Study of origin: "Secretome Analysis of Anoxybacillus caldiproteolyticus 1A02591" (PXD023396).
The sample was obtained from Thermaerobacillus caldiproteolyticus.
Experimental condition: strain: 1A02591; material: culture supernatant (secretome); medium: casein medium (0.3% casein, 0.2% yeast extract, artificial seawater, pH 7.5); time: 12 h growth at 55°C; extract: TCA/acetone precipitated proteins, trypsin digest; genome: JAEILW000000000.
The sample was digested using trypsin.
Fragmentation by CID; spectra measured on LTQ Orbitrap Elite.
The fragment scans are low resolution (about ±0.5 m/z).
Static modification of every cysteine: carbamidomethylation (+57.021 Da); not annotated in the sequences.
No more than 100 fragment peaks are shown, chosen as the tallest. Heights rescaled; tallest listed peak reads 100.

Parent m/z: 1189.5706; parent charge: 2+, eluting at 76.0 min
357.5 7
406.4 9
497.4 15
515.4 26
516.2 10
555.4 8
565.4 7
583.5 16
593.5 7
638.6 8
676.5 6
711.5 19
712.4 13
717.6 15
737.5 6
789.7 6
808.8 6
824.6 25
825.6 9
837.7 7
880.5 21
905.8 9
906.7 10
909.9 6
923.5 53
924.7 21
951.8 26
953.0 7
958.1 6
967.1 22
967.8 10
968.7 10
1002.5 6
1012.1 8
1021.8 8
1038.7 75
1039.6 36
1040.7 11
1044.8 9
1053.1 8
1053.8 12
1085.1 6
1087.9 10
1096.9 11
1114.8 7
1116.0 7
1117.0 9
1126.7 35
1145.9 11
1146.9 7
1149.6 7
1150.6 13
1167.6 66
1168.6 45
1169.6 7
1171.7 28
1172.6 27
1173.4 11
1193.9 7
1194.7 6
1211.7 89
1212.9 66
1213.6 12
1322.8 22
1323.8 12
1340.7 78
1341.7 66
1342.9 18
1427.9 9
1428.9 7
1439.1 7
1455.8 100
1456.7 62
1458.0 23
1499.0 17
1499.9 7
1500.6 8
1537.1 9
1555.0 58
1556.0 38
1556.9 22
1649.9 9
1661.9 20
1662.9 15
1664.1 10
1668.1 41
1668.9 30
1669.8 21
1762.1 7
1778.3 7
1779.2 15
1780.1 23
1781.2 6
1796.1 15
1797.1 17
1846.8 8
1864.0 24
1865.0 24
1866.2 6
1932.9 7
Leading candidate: WSTAHQLVDEPYAYSDGTPIK (near certain)
PTMs: none | Formula: C108H156N26O35 | Theoretical neutral mass: 2377.1226 Da | Mass error: +1.7 ppm | Intensity explained: 68% | Backbone bonds with an ion: 15 of 20 | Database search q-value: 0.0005 | Protein's organism: Thermaerobacillus caldiproteolyticus
Peak assignments:
- 357.5: y3
- 497.4: y5-H2O
- 515.4: y5
- 555.4: a5
- 565.4: b5-H2O
- 583.5: b5
- 711.5: b6
- 717.6: y7
- 824.6: b7
- 825.6: b7 isotope
- 880.5: y8
- 905.8: b8-H2O
- 906.7: b8-NH3
- 923.5: b8
- 924.7: b8 isotope
- 951.8: y9
- 958.1: y17-H2O 2+
- 967.1: y17 2+
- 1021.8: b9-NH3
- 1038.7: b9
- 1039.6: b9 isotope
- 1053.1: y19 2+
- 1096.9: y20 2+
- 1114.8: y10
- 1149.6: b10-H2O
- 1150.6: b10-NH3
- 1167.6: b10
- 1168.6: b10 isotope
- 1211.7: y11
- 1322.8: y12-H2O
- 1323.8: y12-H2O isotope
- 1340.7: y12
- 1341.7: y12 isotope
- 1427.9: b12
- 1428.9: b12 isotope
- 1455.8: y13
- 1456.7: y13 isotope
- 1499.0: b13
- 1499.9: b13 isotope
- 1555.0: y14
- 1556.0: y14 isotope
- 1649.9: y15-H2O
- 1661.9: b14
- 1662.9: b14 isotope
- 1668.1: y15
- 1796.1: y16
- 1797.1: y16 isotope
- 1846.8: b16-NH3
- 1864.0: b16
- 1865.0: b16 isotope
- 1932.9: y17